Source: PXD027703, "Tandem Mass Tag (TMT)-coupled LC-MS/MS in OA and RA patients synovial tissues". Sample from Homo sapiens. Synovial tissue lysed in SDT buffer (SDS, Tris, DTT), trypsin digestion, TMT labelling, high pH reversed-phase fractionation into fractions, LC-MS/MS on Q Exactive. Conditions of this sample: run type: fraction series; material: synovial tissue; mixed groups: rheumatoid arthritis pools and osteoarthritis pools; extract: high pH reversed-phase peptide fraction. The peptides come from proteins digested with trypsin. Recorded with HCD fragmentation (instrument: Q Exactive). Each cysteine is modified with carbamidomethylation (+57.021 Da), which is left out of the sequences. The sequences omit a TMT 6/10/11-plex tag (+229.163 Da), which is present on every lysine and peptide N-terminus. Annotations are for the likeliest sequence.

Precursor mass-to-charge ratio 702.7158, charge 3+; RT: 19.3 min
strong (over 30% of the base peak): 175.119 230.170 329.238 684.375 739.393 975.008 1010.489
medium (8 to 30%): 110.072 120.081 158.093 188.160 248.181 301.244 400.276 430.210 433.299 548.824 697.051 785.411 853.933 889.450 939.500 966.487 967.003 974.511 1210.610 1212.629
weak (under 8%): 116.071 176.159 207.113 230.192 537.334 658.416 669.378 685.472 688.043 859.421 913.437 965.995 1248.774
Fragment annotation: 110.07 (H immonium), 120.08 (F immonium), 158.09 (y1-17), 175.12 (y1), 230.17 (whole tag), 301.24 (a1), 329.24 (b1), 400.28 (b2), 537.33 (b3), 548.82 (b6^2), 669.38 (b9^2), 684.38 (y11^2), 739.39 (b5), 785.41 (y13^2), 853.93 (y14^2), 889.45 (y15^2), 913.44 (y9), 1010.49 (y10)
Likeliest peptide: VAHSDKPGSTSTASFR, 99%
Mods: only the fixed ones | Formula: C85[13C]8H150N24[15N]2O29 | Protein match: Vesicle-associated membrane protein-associated protein A (VAPA, Q9P0L0) | Species: Homo sapiens | Neutral mass: 2105.126 Da